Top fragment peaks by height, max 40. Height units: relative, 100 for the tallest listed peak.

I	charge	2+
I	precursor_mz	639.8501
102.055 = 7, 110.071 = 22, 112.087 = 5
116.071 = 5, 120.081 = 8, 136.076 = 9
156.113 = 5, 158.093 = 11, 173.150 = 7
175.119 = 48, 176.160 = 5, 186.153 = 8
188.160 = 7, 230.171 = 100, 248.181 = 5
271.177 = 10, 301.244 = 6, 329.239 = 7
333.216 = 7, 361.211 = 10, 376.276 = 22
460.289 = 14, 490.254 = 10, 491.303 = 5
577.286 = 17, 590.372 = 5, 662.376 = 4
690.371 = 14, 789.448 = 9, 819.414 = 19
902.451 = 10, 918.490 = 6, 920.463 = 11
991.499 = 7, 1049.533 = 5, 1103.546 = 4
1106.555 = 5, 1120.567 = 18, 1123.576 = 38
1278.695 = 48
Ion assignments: 102.06 (imm E) | 112.09 (imm R-17) | 158.09 (y1-17) | 175.12 (y1) | 230.17 (intact tag) | 271.18 (y2-17) | 333.22 (a1) | 361.21 (b1) | 460.29 (y4) | 490.25 (b2) | 577.29 (b3) | 662.38 (a4) | 690.37 (b4) | 789.45 (y7) | 819.41 (b5) | 902.45 (b6-18) | 918.49 (y8) | 920.46 (b6) | 991.50 (b7) | 1278.70 (precursor)
Candidates:
1. [TMT6plex]-MESLETALR: 99%
Mods: a TMT 6/10/11-plex tag on the N-terminus
Calculated monoisotopic mass: 1277.6852 Da
Share of listed intensity explained: 65%
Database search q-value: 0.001
From protein: Nesprin-2 (SYNE2, Q8WXH0)
Protein's organism: Homo sapiens

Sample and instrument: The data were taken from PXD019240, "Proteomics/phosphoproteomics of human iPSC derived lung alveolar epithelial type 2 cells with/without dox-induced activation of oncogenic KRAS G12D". The sample was prepared from Homo sapiens. Sample conditions: strain: iPSC line with NKX2-1 GFP and SFTPC tdTomato reporters; material: iPSC-derived alveolar epithelial type 2 cells; genotype: doxycycline-inducible KRAS G12D in AAVS1; extract: whole proteome; tmt mix: doxycycline vs vehicle. The proteins underwent trypsin digestion. What were the spectra measured on? Q Exactive HF-X. The software merged each recognised isotope cluster into one peak at charge 1.